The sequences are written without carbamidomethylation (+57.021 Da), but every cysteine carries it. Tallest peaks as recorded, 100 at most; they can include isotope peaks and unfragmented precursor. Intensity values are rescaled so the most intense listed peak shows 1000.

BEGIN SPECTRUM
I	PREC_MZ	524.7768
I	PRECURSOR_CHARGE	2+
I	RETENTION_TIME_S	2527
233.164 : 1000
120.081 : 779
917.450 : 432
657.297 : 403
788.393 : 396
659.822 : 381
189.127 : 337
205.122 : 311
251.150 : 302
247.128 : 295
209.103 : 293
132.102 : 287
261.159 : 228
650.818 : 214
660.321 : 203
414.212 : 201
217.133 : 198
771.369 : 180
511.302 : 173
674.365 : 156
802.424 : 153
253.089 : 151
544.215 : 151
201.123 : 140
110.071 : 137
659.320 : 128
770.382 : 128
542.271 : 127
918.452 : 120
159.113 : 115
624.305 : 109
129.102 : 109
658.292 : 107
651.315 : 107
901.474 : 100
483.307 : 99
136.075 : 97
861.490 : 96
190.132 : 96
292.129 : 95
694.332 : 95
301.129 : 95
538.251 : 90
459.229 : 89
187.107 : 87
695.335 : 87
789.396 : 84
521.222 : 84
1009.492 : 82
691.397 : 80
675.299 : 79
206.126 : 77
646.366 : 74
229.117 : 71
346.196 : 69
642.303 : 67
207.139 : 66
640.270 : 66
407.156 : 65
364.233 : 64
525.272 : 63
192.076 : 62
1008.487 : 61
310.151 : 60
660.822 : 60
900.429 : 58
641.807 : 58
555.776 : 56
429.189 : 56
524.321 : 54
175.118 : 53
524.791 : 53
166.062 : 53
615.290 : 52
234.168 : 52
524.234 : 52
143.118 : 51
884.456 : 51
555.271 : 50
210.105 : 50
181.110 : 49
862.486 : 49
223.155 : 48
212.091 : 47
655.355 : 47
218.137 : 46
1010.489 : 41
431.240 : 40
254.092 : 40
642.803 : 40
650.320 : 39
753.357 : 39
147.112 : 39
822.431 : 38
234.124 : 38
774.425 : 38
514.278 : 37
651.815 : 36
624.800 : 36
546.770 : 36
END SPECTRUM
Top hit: FILHYQDL (99%)
Monoisotopic mass: 1047.5389 Da
Precursor mass error: +0.1 ppm
Intensity explained: 57%
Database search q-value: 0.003
Specificity: one end was not made by the enzyme
Order not fixed by the main ion series: L3-H4
Peak annotations: [(110.071, "immonium H"), (120.081, "immonium F"), (132.102, "y1"), (136.075, "immonium Y"), (223.155, "internal LH-CO"), (229.117, "y2-H2O"), (233.164, "a2"), (234.168, "a2 M+1"), (247.128, "y2"), (251.150, "internal LH"), (261.159, "b2"), (292.129, "internal YQ"), (301.129, "internal HY"), (364.233, "internal ILH"), (407.156, "internal YQD"), (414.212, "internal LHY"), (429.189, "internal HYQ"), (459.229, "b7^2"), (483.307, "a4"), (511.302, "b4"), (521.222, "y4-NH3"), (538.251, "y4"), (542.271, "internal LHYQ"), (544.215, "internal HYQD"), (646.366, "a5"), (657.297, "y5-H2O"), (658.292, "y5-H2O M+1"), (674.365, "b5"), (770.382, "y6-H2O"), (771.369, "y6-NH3"), (774.425, "a6"), (788.393, "y6"), (789.396, "y6 M+1"), (802.424, "b6"), (884.456, "y7-NH3"), (900.429, "b7-NH3"), (901.474, "y7"), (917.450, "b7"), (918.452, "b7 M+1")]

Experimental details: Experimental condition: run type: standard; material: synthetic tryptic peptide pool. Mass spectrometer Orbitrap Fusion ETD, fragmentation HCD. Sample: chemically synthesised peptides.